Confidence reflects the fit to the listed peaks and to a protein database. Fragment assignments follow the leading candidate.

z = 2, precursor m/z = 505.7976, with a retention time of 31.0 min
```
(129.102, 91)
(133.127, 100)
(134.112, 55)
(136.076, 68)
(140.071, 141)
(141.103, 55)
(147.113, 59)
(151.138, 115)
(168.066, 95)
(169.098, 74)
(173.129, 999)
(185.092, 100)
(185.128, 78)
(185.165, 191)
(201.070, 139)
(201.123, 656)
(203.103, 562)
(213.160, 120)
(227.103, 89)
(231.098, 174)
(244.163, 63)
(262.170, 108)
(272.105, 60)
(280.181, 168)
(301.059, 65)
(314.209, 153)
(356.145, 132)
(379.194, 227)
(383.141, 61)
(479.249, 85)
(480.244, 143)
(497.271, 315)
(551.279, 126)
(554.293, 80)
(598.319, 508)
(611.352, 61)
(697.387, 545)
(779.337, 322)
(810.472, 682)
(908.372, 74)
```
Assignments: a2 173.129, internal-PS 185.092, y1 185.128, internal-VI-28 185.165, b2 201.123, internal-VI 213.160, b3 314.209, y4-17 480.244, y4 497.271, y5 598.319, y6 697.387, y7 810.472
Best hit: TVIVTPSQR[Label:13C(6)15N(4)]
Reliability: 99%
Elemental formula: C37[13C]6H77N9[15N]4O14
Monoisotopic mass: 1009.5796 Da
Mass error: +1.1 ppm
Matched intensity: 57%
Bonds covered: 5 of 8
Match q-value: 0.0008
Protein match: Phosphoenolpyruvate carboxykinase [GTP], mitochondrial (PCK2, Q16822)
Position in protein: 109-117
Observed mass: 1009.581 Da
Stretches of unproven order: T1-V2, P6-Q8

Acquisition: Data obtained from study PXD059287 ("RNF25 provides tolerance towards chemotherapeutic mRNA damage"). The sample was taken from Homo sapiens. Experimental condition: strain: HAP1; material: cells; dose: 5 µM; time: 4 hours; extract: diGly (ubiquitin remnant) peptide enrichment. Proteolytic enzyme: trypsin. Fragment spectra were generated by HCD and measured on Q Exactive Plus.